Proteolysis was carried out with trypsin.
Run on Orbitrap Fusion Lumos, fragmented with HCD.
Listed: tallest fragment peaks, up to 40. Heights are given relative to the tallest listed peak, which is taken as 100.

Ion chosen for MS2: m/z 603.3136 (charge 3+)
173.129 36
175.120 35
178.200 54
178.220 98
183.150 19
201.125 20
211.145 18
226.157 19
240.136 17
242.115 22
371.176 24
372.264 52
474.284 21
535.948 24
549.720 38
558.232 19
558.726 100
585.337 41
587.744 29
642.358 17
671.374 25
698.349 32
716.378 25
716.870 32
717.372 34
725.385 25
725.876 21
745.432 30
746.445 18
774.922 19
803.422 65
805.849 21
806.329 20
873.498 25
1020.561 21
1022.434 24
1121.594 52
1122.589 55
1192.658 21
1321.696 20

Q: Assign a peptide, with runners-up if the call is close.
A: ASTVQEATFQMELPKK (0.99)

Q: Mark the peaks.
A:
y3 +PKK 372.264
y6 +MEL 745.432
y7 +Q 873.498
y8 +F 1020.561
y9 +T 1121.594
y10 +A 1192.658
y11 +E 1321.696
y12++ +Q 725.385
y13++ +V 774.922
y12-H2O++ 716.378
y12-NH3++ 716.870
b3-H2O 242.115
y12-NH3++ M+1 717.372
y9 M+1 1122.589

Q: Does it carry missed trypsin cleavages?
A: The count is 1, after K15.